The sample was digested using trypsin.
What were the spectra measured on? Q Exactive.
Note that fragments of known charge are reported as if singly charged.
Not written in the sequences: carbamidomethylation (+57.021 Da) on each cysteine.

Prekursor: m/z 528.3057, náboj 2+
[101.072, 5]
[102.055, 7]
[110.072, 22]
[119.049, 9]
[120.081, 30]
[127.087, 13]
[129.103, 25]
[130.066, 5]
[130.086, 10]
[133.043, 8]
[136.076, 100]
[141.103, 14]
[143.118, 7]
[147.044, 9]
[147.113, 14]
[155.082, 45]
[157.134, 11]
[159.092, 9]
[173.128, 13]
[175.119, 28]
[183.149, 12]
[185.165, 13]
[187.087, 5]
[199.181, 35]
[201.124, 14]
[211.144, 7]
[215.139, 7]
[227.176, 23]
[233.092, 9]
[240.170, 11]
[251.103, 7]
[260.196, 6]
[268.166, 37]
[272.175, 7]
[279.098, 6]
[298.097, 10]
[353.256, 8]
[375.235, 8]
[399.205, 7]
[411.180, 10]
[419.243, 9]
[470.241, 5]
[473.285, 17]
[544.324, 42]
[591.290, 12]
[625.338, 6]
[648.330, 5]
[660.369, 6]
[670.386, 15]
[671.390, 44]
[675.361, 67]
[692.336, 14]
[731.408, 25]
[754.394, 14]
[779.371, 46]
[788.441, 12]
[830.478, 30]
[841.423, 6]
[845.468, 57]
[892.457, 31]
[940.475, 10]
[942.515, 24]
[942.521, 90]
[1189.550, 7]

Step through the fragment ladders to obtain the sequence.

The precursor ion (m/z 528.3057, charge 2+) has a neutral mass of 1054.597 Da.

In the y series, reading runs from the C-terminus and begins at water plus a proton (19.018):
y1 175.119: +156.101 = R
y 473.285: +298.166 = a gap, left open
y 544.324: +71.039 = A
y 675.361: +131.037 = M
y 788.441: +113.080 = L/I
y 845.468: +57.027 = G
y 942.521: +97.053 = P
From: last y ion; to: whole peptide (MH+); difference: 113.08 = L/I

From the N-terminus, the b series, with one proton (1.007) as its origin:
b2 211.144: +210.137 = maybe L/I + P; order not shown
b3 268.166: +57.022 = G

The steps fix LPGLMA<gap 298.166>R, where a mass stands for residues that they leave open. Mass does not tell L from I, so L stands for either.

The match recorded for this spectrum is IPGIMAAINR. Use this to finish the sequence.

298.166 Da is AIN, whose residues add up to 298.164.
Whole peptide: calculated 1054.596 Da, measured 1054.597.

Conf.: 99%
Fragment assignments: 175.119 y1, 183.149 a2, 211.144 b2, 240.170 a3, 268.166 b3, 399.205 int(PGIM), 470.241 int(PGIMA), 473.285 y4, 544.324 y5, 675.361 y6, 788.441 y7, 845.468 y8, 942.521 y9